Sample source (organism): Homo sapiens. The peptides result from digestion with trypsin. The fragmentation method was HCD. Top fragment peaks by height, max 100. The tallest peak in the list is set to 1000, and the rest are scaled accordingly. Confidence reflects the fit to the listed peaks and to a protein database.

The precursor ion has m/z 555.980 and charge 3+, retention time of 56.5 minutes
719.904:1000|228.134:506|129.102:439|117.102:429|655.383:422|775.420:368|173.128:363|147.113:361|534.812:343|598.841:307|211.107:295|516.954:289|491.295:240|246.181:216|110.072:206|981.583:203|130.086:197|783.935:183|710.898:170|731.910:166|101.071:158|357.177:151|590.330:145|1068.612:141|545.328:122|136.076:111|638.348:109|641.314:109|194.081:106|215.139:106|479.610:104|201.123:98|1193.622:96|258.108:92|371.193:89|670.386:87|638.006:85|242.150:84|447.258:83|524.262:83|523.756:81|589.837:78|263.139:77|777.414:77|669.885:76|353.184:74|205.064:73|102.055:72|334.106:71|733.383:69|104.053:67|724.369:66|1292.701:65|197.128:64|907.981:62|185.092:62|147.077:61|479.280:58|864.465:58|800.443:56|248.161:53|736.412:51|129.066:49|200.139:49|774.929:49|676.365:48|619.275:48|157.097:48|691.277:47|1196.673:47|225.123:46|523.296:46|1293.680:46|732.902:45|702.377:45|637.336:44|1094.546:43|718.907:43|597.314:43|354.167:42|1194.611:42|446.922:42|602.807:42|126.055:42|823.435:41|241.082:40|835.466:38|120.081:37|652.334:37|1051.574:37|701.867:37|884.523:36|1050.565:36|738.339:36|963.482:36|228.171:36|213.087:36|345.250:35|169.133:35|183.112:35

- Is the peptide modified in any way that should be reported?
  Modifications to report: none.

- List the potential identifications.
  VQELQSPPRASQVVK
Confidence: 0.99

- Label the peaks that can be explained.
  m/z 101.071: imm(Q)
m/z 102.055: imm(E)
m/z 129.102: y1-H2O
m/z 130.086: y1-NH3
m/z 147.113: y1
m/z 157.097: internal-SP-CO
m/z 173.128: y3²⁺
m/z 185.092: internal-SP
m/z 200.139: a2
m/z 211.107: b2-NH3
m/z 228.134: b2
m/z 228.171: y2-H2O
m/z 242.150: internal-LQ
m/z 246.181: y2
m/z 258.108: internal-QE
m/z 345.250: y3
m/z 353.184: internal-QEL-H2O
m/z 357.177: b3
m/z 371.193: internal-QEL
m/z 491.295: y9²⁺
m/z 534.812: y10²⁺
m/z 589.837: y11-H2O²⁺
m/z 590.330: y11-NH3²⁺
m/z 597.314: b11²⁺
m/z 598.841: y11²⁺
m/z 655.383: y12²⁺
m/z 710.898: y13-H2O²⁺
m/z 719.904: y13²⁺
m/z 774.929: y14-H2O²⁺
m/z 775.420: y14-NH3²⁺
m/z 783.935: y14²⁺
m/z 884.523: y8
m/z 981.583: y9
m/z 1068.612: y10
m/z 1193.622: b11
m/z 1196.673: y11

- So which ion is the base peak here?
  m/z 719.904 corresponds to y13²⁺, i.e. the last 13 residues (ELQSPPRASQVVK), charge 2+.

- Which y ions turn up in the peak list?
  y1, y2, y3, y8, y9, y10, y11, y12, y13 and y14.